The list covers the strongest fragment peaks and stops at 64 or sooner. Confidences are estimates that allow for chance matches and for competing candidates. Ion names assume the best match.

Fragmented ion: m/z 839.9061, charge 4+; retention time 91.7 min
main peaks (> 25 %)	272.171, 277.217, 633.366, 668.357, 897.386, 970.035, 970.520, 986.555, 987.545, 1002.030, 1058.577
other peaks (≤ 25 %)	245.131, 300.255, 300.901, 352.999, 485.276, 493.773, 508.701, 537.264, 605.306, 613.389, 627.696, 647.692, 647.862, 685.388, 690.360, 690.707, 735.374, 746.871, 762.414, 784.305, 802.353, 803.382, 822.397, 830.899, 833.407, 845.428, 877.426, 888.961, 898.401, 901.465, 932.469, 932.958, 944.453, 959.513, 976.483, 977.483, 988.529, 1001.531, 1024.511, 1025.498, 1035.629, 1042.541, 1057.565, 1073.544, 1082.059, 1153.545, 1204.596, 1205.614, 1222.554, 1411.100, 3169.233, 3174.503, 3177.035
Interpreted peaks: 272.171 y2+, 735.374 y7+, 822.397 y8+, 976.483 y10+, 1073.544 y11+, 537.264 y11++, 959.513 y18++
Top hit: SELDVGNFAEEFTRLEPVYSPPGSPPPGDPR, probability 0.60
Neutral mass: 3355.595 Da

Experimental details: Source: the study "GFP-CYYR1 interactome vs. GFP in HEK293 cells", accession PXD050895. The sample material stems from Homo sapiens. The peptides come from proteins digested with trypsin. MS/MS on Q Exactive HF-X, fragmentation by HCD.